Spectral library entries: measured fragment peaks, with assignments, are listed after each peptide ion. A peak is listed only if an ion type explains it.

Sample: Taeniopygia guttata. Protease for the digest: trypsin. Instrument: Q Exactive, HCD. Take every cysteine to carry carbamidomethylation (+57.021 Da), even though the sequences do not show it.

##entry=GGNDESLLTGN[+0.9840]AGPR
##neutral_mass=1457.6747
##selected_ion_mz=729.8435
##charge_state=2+
Product m/z INTENSITY   annotation
-----------------------------------
102.055     12          imm. E
112.087     5           imm. R-NH3
115.051     11          b2
172.072     6           int GN
173.128     11          int SL-CO
175.119     40          y1
183.113     11          int SL-H2O
199.072     6           int ES-H2O
201.123     17          int SL
217.082     9           int ES
226.120     10          int AGP
229.095     19          b3
230.077     14          int ND
245.076     10          int DE
272.170     13          y2
327.092     11          b4-NH3
329.193     19          y3
344.120     20          b4
400.229     54          y4
456.139     11          b5-NH3
473.163     5           b5
515.256     21          y5
572.280     52          y6
673.329     100         y7
786.412     95          y8
899.496     40          y9
986.528     58          y10
1115.570    12          y11
1230.588    8           y12
//
Posterior probability: 99%

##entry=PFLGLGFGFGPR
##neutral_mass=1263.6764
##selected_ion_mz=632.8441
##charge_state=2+
Product m/z INTENSITY   annotation
-----------------------------------
120.081     35          imm. F
143.118     3           int LG-CO
171.113     4           int LG
175.119     5           y1
217.134     100         a2
233.165     8           int FL-CO
245.128     75          b2
261.160     4           int FL
302.150     4           int FGP
312.167     5           y3-NH3
318.183     3           int FLG
358.211     10          b3
387.240     3           a4
415.235     9           b4
533.283     8           y5
680.355     9           y6
737.372     40          y7
850.458     12          y8
907.477     60          y9
1003.532    3           y10-NH3
1020.563    55          y10
1167.636    17          y11
//
Posterior probability: 99%